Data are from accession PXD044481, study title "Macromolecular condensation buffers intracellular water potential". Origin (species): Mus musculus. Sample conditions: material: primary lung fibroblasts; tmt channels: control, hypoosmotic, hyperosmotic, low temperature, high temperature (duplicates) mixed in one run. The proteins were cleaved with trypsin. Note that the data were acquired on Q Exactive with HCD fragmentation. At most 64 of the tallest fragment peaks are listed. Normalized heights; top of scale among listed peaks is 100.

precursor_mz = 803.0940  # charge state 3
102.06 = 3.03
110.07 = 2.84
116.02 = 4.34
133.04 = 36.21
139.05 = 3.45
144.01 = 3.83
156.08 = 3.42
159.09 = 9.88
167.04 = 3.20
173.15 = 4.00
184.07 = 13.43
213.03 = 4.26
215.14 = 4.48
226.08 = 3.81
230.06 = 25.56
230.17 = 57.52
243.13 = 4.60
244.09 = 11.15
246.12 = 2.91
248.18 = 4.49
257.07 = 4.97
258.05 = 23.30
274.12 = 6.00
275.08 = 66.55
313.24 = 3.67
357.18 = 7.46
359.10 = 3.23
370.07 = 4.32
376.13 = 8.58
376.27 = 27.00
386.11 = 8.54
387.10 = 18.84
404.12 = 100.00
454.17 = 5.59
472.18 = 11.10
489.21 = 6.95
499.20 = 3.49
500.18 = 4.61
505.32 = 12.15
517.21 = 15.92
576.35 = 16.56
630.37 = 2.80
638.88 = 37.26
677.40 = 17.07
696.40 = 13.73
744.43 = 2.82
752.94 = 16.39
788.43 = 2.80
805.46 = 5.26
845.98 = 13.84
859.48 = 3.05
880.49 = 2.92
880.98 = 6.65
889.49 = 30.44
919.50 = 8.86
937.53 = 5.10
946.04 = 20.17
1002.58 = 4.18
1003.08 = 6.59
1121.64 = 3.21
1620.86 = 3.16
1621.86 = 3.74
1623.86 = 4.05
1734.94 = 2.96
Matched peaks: 376.27 (y1), 505.32 (y2), 576.35 (y3), 677.40 (y4), 805.46 (y5), 919.50 (y6), 638.88 (y7++), 696.40 (y8++), 752.94 (y9++), 845.98 (y10++), 889.49 (y11++), 946.04 (y12++), 1002.58 (y13++), 275.08 (b2), 404.12 (b3), 517.21 (b4), 788.43 (y5-NH3), 630.37 (y7-NH3++), 744.43 (y9-NH3++), 880.49 (y11-H2O++), 880.98 (y11-NH3++), 937.53 (y12-NH3++), 257.07 (b2-H2O), 258.05 (b2-NH3), 386.11 (b3-H2O), 387.10 (b3-NH3), 499.20 (b4-H2O), 500.18 (b4-NH3), 133.04 (a1), 376.13 (a3), 489.21 (a4), 215.14 (EI-CO internal), 226.08 (NE-H2O internal), 243.13 (EI internal), 244.09 (NE internal), 246.12 (SW-CO internal), 274.12 (SW internal), 357.18 (NEI internal), 102.06 (immonium E), 159.09 (immonium W), 230.17 (tag ion), 1003.08 (y13++ iso1)
Candidate sequences:
- C(+57.02)NEIISWLDK(+229.16)NQTAEK(+229.16) (0.99)
Calculated mass: 2406.2619 Da
Precursor error: -0.7 ppm
Share of listed intensity explained: 85%
Bond coverage: 14 of 15
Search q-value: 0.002
Protein match: Heat shock cognate 71 kDa protein (Hspa8, P63017)